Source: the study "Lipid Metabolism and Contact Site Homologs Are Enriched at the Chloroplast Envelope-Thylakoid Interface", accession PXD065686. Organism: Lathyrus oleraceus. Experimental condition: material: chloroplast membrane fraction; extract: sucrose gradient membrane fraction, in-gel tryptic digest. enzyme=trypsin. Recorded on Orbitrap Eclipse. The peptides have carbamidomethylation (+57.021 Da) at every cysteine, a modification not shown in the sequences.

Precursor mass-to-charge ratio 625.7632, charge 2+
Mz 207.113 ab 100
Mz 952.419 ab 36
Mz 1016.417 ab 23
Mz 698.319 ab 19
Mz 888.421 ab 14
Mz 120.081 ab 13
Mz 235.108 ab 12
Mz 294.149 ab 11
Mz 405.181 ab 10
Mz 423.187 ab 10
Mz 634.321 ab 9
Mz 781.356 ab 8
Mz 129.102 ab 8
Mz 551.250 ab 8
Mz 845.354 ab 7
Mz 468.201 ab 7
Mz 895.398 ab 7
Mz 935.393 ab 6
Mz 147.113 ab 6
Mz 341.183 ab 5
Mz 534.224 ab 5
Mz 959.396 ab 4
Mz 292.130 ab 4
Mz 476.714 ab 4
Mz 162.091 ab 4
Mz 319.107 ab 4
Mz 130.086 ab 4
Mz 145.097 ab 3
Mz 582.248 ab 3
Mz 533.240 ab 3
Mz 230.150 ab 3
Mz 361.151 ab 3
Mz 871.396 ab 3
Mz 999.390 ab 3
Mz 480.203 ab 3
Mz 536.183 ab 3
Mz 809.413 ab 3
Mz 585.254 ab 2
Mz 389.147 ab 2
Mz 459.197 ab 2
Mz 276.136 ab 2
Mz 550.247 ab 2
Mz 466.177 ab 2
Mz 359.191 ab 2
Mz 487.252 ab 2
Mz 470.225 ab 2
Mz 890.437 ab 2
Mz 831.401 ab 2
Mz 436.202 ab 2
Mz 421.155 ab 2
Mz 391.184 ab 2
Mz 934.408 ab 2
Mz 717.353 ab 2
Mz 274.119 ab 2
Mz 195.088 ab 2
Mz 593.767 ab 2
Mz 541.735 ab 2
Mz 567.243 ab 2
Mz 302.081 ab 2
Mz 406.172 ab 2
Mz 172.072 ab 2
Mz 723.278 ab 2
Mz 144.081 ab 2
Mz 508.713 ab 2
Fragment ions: y(1) = 147.11; y(2) = 294.15; y(3) = 423.19; y(4) = 551.25; y(5) = 698.32; y(6) = 845.35; y(7) = 959.40; y(7)++ = 480.20; y(8) = 1016.42; y(8)++ = 508.71; y(9)++ = 582.25; b(2) = 235.11; b(3) = 292.13; b(4) = 406.17; y(1)-H2O = 129.10; y(1)-NH3 = 130.09; y(2)-CH4SO = 230.15; y(2)-H2O = 276.14; y(3)-CH4SO = 359.19; y(3)-H2O = 405.18; y(4)-CH4SO = 487.25; y(4)-H2O = 533.24; y(4)-NH3 = 534.22; y(5)-CH4SO = 634.32; y(6)-CH4SO = 781.36; y(7)-CH4SO = 895.40; y(8)-CH4SO = 952.42; y(8)-NH3 = 999.39; y(8)-CH4SO++ = 476.71; y(9)-CH4SO++ = 550.25; b(3)-H2O = 274.12; b(4)-NH3 = 389.15; b(5)-NH3 = 536.18; a(2) = 207.11; parent-CH4SO++ = 593.77; int(GN) = 172.07; int(GNM(+15.99)) = 319.11; int(FGNM(+15.99)) = 466.18; immonium F = 120.08
Candidate sequences:
1) SFGNM(+15.99)FQEM(+15.99)K, probability 99%
Modifications: oxidation on M5 and oxidation on M9
Chemical formula: C53H79N13O18S2
Precursor error: +0.9 ppm
Share of listed intensity explained: 81%
Order taken from the database: none